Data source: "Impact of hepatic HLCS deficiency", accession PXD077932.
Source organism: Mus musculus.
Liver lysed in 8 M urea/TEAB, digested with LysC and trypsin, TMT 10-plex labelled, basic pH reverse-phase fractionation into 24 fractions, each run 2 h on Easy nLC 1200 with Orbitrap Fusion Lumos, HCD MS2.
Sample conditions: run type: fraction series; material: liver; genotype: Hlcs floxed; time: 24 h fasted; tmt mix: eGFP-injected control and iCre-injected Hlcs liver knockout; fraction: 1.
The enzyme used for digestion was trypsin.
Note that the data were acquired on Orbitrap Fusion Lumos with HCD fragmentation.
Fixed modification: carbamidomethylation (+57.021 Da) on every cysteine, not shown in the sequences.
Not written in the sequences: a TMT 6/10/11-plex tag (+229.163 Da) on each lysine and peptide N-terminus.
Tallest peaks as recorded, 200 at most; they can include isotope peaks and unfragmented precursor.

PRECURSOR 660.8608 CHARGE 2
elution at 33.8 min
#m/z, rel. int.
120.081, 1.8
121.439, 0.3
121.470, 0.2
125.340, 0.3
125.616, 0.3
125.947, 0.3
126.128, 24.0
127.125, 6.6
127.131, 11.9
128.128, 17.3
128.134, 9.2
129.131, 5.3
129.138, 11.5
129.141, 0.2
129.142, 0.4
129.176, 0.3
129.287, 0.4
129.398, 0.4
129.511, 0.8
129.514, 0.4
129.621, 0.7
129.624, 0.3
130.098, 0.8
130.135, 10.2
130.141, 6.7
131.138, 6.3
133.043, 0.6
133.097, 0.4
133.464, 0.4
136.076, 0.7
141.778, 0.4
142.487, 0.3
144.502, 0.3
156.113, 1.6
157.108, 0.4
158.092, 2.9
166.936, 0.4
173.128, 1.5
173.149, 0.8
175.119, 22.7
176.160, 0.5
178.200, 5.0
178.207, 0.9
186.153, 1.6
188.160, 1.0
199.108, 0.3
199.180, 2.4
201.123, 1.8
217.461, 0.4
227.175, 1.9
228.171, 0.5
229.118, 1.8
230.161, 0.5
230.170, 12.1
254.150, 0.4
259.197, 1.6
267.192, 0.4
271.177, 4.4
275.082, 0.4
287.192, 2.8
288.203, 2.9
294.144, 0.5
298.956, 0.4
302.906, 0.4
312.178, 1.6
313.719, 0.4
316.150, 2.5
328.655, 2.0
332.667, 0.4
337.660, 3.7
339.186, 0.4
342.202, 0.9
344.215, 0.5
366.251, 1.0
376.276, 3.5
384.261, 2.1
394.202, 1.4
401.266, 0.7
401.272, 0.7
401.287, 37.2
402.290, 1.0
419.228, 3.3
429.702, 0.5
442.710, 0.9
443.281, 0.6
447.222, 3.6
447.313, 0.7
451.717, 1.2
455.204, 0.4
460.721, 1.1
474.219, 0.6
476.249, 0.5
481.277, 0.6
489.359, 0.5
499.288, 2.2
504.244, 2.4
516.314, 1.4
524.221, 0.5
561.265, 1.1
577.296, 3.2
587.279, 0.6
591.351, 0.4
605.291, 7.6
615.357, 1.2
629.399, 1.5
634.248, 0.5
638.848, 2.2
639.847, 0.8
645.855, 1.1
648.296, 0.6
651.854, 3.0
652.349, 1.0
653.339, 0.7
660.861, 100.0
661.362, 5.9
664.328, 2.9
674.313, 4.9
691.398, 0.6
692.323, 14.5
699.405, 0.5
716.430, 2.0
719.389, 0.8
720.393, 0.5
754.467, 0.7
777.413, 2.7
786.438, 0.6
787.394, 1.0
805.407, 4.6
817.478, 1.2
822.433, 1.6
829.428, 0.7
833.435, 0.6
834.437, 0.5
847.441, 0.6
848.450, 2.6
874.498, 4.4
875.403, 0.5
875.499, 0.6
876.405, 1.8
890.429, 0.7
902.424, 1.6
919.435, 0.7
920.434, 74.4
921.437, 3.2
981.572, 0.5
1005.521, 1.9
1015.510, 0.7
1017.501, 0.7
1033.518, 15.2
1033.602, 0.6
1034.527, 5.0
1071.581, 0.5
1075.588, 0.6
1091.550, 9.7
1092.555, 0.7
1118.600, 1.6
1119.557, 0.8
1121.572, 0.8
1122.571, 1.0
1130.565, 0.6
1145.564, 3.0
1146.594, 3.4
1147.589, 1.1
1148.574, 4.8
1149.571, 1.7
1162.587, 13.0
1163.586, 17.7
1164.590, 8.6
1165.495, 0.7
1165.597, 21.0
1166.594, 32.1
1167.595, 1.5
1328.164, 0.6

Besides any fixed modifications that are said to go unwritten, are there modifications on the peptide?
The answer is no.

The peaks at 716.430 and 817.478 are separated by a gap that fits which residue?
The peaks are 101.048 apart, matching threonine (T) with residue mass 101.048.

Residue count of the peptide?
Peptide length = 10 residues.

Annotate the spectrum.
126.128 -> tag reporter; 127.125 -> tag reporter; 127.131 -> tag reporter; 128.128 -> tag reporter; 128.134 -> tag reporter; 129.131 -> tag reporter; 129.138 -> tag reporter; 129.141 -> tag reporter; 129.142 -> tag reporter; 130.135 -> tag reporter; 130.141 -> tag reporter; 131.138 -> tag reporter; 133.043 -> Imm-C(cam); 157.108 -> y1-H2O; 158.092 -> y1-NH3; 173.128 -> internal SL-CO; 175.119 -> y1; 199.180 -> internal LL-CO; 201.123 -> internal SL; 227.175 -> internal LL; 229.118 -> internal LD; 230.170 -> cleaved tag; 259.197 -> a1; 271.177 -> y2-NH3; 287.192 -> b1; 288.203 -> y2; 316.150 -> internal SLD; 342.202 -> internal LDL; 384.261 -> y3-NH3; 401.287 -> y3; 402.290 -> y3+i; 419.228 -> a2; 447.222 -> b2; 476.249 -> a3; 499.288 -> y4-NH3; 504.244 -> b3; 516.314 -> y4; 577.296 -> a4; 587.279 -> b4-H2O; 605.291 -> b4; 629.399 -> y5; 651.854 -> precursor-H2O^2; 660.861 -> precursor^2; 661.362 -> precursor^2+i; 664.328 -> a5; 674.313 -> b5-H2O; 692.323 -> b5; 699.405 -> y6-NH3; 716.430 -> y6; 777.413 -> a6; 787.394 -> b6-H2O; 805.407 -> b6; 817.478 -> y7; 874.498 -> y8; 875.499 -> y8+i; 902.424 -> b7-H2O; 920.434 -> b7; 921.437 -> b7+i; 1005.521 -> a8; 1015.510 -> b8-H2O; 1017.501 -> y9-NH3; 1033.518 -> b8; 1034.527 -> b8+i; 1118.600 -> a9; 1146.594 -> b9; 1147.589 -> b9+i

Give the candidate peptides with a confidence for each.
- GCGTSLDLLR (99%)

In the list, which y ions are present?
y1, y2, y3, y4, y5, y6, y7 and y8.

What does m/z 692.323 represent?
At m/z 692.323 the ion is b5, which denotes the first 5 residues (GCGTS), charge 1+.

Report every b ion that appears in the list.
b1, b2, b3, b4, b5, b6, b7, b8 and b9.